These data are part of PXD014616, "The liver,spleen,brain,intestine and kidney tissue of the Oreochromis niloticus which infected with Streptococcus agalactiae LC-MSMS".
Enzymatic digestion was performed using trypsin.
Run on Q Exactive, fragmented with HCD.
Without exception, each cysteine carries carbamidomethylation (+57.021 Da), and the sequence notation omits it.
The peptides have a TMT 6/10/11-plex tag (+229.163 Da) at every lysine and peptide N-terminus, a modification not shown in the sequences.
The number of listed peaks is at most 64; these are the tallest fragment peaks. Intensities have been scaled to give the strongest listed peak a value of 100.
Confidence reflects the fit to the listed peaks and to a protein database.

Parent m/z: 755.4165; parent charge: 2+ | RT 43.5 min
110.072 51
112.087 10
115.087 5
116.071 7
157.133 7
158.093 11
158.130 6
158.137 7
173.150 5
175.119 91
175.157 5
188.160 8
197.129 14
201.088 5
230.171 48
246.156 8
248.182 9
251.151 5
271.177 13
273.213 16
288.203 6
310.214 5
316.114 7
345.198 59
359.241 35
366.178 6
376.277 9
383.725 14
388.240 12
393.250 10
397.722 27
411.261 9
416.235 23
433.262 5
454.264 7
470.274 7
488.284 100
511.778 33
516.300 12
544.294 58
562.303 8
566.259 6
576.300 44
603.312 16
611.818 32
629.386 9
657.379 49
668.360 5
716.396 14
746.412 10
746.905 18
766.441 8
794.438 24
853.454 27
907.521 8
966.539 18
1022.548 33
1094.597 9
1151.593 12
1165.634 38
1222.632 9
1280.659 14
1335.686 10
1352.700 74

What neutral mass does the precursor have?
Neutral mass = 2 × (m/z − 1.00728) = 1508.818 Da.

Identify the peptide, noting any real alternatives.
DAQLHLDEAIR
Estimated probability: 99%

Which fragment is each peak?
175.119 (y1), 288.203 (y2), 359.241 (y3), 488.284 (y4), 603.312 (y5), 716.396 (y6), 853.454 (y7), 966.539 (y8), 1094.597 (y9), 1165.634 (y10), 345.198 (b1), 416.235 (b2), 544.294 (b3), 657.379 (b4), 794.438 (b5), 397.722 (b5 2+), 907.521 (b6), 454.264 (b6 2+), 1022.548 (b7), 511.778 (b7 2+), 1151.593 (b8), 576.300 (b8 2+), 1222.632 (b9), 611.818 (b9 2+), 668.360 (b10 2+), 158.093 (y1-NH3), 271.177 (y2-NH3), 470.274 (y4-H2O), 388.240 (a2), 516.300 (a3), 629.386 (a4), 766.441 (a5), 746.412 (precursor-H2O 2+), 746.905 (precursor-NH3 2+), 201.088 (internal-EA), 251.151 (internal-LH), 316.114 (internal-DEA), 366.178 (internal-HLD), 110.072 (imm(H)), 112.087 (imm(R-NH3)), 230.171 (whole tag)

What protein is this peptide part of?
Myosin, heavy chain b (LOC100701165, A0A669CMA1), residues 1655 to 1665; number of other genes with the same peptide: 1.